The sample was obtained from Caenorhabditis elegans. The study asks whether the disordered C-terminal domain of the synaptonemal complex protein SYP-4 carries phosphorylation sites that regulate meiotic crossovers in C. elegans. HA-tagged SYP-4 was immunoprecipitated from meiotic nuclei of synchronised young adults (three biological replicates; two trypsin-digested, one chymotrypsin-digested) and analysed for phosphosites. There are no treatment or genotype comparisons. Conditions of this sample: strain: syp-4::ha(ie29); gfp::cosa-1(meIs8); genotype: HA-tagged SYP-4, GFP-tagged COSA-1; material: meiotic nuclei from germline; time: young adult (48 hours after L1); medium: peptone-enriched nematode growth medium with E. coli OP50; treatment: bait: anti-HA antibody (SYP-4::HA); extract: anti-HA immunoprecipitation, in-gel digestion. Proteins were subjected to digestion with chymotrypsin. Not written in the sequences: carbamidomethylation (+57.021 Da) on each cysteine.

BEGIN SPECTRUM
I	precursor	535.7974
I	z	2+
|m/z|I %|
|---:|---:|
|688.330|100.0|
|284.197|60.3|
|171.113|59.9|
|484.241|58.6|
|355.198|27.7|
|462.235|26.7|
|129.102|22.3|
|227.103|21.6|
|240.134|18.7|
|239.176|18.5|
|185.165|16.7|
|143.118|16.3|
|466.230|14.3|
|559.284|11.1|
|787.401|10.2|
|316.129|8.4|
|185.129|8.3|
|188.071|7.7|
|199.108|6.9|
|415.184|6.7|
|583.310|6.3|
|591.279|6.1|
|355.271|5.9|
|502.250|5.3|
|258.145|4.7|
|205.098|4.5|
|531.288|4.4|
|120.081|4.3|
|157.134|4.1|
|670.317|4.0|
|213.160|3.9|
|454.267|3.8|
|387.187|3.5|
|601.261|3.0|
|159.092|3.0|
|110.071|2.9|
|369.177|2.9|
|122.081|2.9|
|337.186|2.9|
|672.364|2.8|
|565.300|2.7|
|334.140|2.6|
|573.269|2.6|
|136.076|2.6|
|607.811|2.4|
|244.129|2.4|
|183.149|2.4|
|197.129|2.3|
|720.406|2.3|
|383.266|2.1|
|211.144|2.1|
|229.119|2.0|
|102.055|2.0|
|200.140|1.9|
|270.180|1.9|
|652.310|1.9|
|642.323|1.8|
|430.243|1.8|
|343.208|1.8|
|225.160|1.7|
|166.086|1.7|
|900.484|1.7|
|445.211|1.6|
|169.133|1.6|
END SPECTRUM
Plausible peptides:
* VALVPEKEW	99%
Modifications: none
Theoretical neutral mass: 1069.5808 Da
Cleavages seen: 7 of 8
Organism: Caenorhabditis elegans
Fragment assignments: y5 = 688.330; b3 = 284.197; b2 = 171.113; int PEKE = 484.241; int PEK = 355.198; y3 = 462.235; int PE = 227.103; int EK-H2O = 240.134; int LV-CO = 185.165; a2 = 143.118; y6 = 787.401; y2-H2O = 316.129; int AL = 185.129; int PE-CO = 199.108; y4 = 591.279; a4 = 355.271; int EK = 258.145; y1 = 205.098; int AL-CO = 157.134; y5-H2O = 670.317; int LV = 213.160; int VPEK = 454.267; int EKE = 387.187; Imm-W = 159.092; int EKE-H2O = 369.177; int PEK-H2O = 337.186; y2 = 334.140; y4-H2O = 573.269; int VP = 197.129; b4 = 383.266; Imm-E = 102.055; y7 = 900.484; y3-NH3 = 445.211; int VP-CO = 169.133